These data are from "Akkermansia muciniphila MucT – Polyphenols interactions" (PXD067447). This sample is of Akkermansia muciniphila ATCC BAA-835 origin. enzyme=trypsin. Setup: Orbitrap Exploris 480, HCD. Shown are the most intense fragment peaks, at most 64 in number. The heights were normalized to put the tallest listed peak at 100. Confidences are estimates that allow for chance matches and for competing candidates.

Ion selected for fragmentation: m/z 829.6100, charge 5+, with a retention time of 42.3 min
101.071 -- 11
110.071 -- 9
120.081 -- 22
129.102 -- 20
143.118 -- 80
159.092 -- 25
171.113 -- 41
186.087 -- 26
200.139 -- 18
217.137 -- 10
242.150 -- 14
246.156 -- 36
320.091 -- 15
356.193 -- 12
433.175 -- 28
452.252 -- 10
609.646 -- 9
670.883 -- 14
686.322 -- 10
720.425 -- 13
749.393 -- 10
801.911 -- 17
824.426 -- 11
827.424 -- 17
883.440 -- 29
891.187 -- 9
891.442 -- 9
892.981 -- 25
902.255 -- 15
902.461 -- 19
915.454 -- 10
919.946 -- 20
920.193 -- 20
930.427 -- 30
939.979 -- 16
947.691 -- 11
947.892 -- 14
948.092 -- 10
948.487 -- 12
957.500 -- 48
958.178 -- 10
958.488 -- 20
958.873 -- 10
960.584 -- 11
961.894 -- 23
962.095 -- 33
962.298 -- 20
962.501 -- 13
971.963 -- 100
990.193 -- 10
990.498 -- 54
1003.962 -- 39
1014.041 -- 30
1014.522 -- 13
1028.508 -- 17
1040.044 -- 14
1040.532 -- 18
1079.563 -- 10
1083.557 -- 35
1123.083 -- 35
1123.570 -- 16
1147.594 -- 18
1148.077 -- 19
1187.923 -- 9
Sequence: GIANIDTQGAVHPDQFWQSVTLGNVKSDRFSDLWDAR
Assignment confidence: 90%
Modifications: none
Mass error: -1.5 ppm
Share of listed intensity explained: 34%
Cleavages seen: 12 of 36
From protein: Pre-heme d1 synthase (Amuc_0791, B2UQ90)
Taxon: Akkermansia muciniphila
Observed mass: 4143.014 Da
Residues the ladder does not order: G1-I2, I5-V11, H12-F16, G23-D35, A36-R37
Labelled peaks: Imm-Q = 101.071 | Imm-H = 110.071 | Imm-F = 120.081 | a2 = 143.118 | Imm-W = 159.092 | b2 = 171.113 | b3 = 242.150 | y2 = 246.156 | b4 = 356.193 | b5-NH3 = 452.252 | y21 3+ = 827.424 | y15 2+ = 883.440 | y16 2+ = 939.979 | y17 2+ = 990.498 | y18 2+ = 1040.044 | b11 = 1040.532 | y19 2+ = 1083.557 | y20 2+ = 1147.594